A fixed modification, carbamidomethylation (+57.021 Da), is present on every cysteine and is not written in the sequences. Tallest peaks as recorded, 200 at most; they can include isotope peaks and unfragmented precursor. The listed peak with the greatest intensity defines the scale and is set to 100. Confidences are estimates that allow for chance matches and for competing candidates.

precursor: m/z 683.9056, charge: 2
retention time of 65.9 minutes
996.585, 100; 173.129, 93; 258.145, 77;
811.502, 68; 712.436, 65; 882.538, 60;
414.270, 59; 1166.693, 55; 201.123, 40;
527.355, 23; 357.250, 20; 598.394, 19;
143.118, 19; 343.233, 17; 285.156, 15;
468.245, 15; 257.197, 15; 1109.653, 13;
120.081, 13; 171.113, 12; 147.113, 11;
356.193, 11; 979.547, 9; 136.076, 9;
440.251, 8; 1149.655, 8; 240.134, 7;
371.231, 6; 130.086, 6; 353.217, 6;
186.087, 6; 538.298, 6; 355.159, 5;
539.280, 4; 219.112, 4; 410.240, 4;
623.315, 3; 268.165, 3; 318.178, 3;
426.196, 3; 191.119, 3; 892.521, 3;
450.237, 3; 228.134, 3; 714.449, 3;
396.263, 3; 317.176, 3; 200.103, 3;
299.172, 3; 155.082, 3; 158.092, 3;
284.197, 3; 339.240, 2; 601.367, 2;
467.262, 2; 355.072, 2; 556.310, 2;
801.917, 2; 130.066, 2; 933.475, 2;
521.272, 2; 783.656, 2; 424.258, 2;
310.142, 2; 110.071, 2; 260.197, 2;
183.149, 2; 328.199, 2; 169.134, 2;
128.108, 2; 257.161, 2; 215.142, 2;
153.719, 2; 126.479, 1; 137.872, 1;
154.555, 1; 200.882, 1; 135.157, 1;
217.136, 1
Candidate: SLGLNAVNALGPLK
Certainty: confident
Molecular formula: C61H107N17O18; Error: -1.0 ppm; Explained intensity: 85%; Backbone bonds with an ion: 12 of 13; Source protein: Ubiquinone biosynthesis monooxygenase COQ6, mitochondrial (COQ6, A0A8S8ZGC9); Organism: Sordaria macrospora; Neutral mass: 1365.797 Da; Order not fixed by the main ion series: S1-L2
Peak assignments: 130.086 (y1-17) | 143.118 (int LG-28) | 147.113 (y1) | 155.082 (int GP) | 158.092 (int NA-28) | 171.113 (int LG) | 173.129 (a2) | 186.087 (int NA) | 201.123 (b2) | 228.134 (int LN) | 240.134 (b3-18) | 258.145 (b3) | 260.197 (y2) | 268.165 (int LGP) | 284.197 (int LGL) | 285.156 (int GLN) | 299.172 (int LNA) | 339.240 (y3-18) | 343.233 (a4) | 353.217 (b4-18) | 356.193 (int GLNA) | 357.250 (y3) | 371.231 (b4) | 396.263 (y4-18) | 414.270 (y4) | 467.262 (b5-18) | 468.245 (b5-17) | 527.355 (y5) | 538.298 (b6-18) | 539.280 (b6-17) | 556.310 (b6) | 598.394 (y6) | 712.436 (y7) | 811.502 (y8) | 882.538 (y9) | 996.585 (y10) | 1149.655 (y12-17) | 1166.693 (y12)

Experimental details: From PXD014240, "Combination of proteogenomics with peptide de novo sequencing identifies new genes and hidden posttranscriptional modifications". Organism: Sordaria macrospora. Sample details: strain: R19027 (wild type); genotype: wild type; genome: PRJNA391581; material: mycelium; time: 7 days; medium: BMM liquid medium; method: trypsin digestion, pH 8. Proteolysis: trypsin.